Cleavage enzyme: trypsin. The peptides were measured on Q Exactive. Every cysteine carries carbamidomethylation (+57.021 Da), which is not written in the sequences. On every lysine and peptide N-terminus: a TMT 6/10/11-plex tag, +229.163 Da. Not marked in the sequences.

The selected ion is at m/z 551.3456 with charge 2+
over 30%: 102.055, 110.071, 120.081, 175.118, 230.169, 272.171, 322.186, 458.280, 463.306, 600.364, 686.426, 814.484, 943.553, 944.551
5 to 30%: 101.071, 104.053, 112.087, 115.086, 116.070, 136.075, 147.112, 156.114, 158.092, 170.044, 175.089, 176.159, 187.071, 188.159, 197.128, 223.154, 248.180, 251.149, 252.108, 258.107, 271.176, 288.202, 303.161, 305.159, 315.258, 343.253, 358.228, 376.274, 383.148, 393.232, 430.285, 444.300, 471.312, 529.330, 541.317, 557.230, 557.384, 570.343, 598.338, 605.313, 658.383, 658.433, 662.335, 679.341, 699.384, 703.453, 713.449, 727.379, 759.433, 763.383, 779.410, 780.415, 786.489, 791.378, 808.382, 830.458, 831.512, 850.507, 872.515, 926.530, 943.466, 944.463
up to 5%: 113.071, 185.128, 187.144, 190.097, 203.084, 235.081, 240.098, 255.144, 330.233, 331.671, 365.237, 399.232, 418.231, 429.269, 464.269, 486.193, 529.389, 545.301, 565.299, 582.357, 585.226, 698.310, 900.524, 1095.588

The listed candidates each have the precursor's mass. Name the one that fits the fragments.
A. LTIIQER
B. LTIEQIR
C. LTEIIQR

LTIEQIR, candidate B.

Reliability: probable, 95%
Peak assignments: 101.07 -> immonium Q; 102.06 -> immonium E; 112.09 -> immonium R-17; 158.09 -> y(1)-17; 175.12 -> y(1); 230.17 -> tag ion; 271.18 -> y(2)-17; 288.20 -> y(2); 315.26 -> a(1); 343.25 -> b(1); 399.23 -> y(3)-17; 444.30 -> b(2); 529.39 -> a(3); 545.30 -> y(4); 557.38 -> b(3); 658.38 -> y(5); 658.43 -> a(4); 686.43 -> b(4); 759.43 -> y(6); 786.49 -> a(5); 814.48 -> b(5)